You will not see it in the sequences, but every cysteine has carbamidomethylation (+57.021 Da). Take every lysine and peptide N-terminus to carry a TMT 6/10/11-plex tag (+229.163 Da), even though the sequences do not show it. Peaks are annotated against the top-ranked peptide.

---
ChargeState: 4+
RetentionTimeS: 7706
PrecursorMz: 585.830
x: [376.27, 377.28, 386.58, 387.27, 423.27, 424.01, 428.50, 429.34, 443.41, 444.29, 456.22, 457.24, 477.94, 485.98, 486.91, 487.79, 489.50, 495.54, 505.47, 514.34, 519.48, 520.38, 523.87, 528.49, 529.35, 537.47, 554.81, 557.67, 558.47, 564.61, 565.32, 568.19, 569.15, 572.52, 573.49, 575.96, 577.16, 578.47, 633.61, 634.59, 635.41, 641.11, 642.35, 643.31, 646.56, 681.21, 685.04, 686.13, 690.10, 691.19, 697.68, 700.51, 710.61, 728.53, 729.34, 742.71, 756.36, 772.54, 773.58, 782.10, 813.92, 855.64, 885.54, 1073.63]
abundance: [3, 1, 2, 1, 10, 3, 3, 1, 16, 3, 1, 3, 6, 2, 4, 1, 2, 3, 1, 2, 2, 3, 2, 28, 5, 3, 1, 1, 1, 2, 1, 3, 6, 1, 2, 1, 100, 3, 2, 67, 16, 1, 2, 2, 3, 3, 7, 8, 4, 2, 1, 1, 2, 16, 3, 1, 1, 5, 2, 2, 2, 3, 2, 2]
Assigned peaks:
577.16 → b9-H2O++ or y9-H2O++
634.59 → y10++ or y16+++
528.49 → b8-H2O++
443.41 → b6++
728.53 → y12++
423.27 → y10+++ or b2-NH3
685.04 → y11++
772.54 → b5
376.27 → y1
773.58 → b5 iso1
885.54 → b6
Top candidate: LPQFGISTPGSDLHVN[+0.9840]AK
P(correct): 0.80
Next best: -
Neutral mass: 2339.291 Da

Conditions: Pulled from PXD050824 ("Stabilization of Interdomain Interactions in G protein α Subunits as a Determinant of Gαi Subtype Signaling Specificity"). The sample is from Homo sapiens. Protease for the digest: trypsin. Run on Orbitrap Fusion, fragmented with CID. MS2 resolution: low (0.5 m/z tolerance).